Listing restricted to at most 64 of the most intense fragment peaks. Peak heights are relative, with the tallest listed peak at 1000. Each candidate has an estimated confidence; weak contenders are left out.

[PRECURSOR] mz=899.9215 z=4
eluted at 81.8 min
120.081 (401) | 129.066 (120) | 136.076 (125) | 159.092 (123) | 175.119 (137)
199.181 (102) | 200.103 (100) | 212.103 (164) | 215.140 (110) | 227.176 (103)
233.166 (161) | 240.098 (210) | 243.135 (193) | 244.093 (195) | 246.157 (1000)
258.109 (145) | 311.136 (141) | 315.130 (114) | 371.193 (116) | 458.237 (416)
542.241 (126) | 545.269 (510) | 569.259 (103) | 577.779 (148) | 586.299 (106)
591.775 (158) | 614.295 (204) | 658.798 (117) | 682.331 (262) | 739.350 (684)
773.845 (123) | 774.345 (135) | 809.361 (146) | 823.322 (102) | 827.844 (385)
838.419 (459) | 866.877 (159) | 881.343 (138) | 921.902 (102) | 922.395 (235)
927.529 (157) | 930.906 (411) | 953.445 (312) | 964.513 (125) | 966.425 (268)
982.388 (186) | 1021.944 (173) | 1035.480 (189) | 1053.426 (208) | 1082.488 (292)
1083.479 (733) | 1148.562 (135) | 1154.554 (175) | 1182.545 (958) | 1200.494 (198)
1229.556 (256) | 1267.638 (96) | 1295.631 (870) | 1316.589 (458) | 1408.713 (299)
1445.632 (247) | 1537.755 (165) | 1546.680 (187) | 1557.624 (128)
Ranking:
1) FLSEHPGGEEVLLEQAGADATESFEDVGHSPDAR (0.99)
Modified residues: none; Molecular formula: C154H230N42O58; Precursor error: +6.4 ppm; Intensity explained: 84%; Bonds covered: 23 of 33; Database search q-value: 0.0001; Protein match: Cytochrome b5 type B (Cyb5b, Q9CQX2); Position in protein: 51-84; Measured neutral mass: 3595.657 Da
Identified fragments: 120.08: imm(F), 129.07: int AG, 175.12: y1, 199.18: int LL-CO, 200.10: int QA, 212.10: int PGG, 215.14: int LE-CO, 227.18: int LL, 233.17: a2, 240.10: int EQ-H2O, 243.14: int LE, 244.09: int GGE, 246.16: y2, 258.11: int EQ, 315.13: int AGAD, 371.19: int LEQ, 458.24: y4, 542.24: b10^2+, 545.27: y5, 569.26: int PGGEEV, 586.30: a5, 591.78: b11^2+, 614.30: b5, 658.80: y12^2+, 682.33: y6, 739.35: y7, 773.85: y14^2+, 774.35: y14^2+ isotope, 809.36: y15^2+, 838.42: y8, 866.88: y16^2+, 921.90: y18-H2O^2+, 922.40: y18-NH3^2+, 930.91: y18^2+, 953.45: y9, 966.43: y19^2+, 1021.94: y20-NH3^2+, 1082.49: y10, 1083.48: b10, 1154.55: a11, 1182.55: b11, 1229.56: y11, 1267.64: a12, 1295.63: b12, 1316.59: y12, 1408.71: b13, 1445.63: y13, 1537.76: b14, 1546.68: y14

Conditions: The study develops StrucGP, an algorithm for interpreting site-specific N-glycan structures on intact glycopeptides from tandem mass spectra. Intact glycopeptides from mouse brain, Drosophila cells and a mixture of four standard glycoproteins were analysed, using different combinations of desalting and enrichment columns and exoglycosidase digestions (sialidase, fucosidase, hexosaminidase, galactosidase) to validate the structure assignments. The protein sample was treated with trypsin for digestion. Spectra were acquired by HCD fragmentation; the instrument was Orbitrap Fusion Lumos.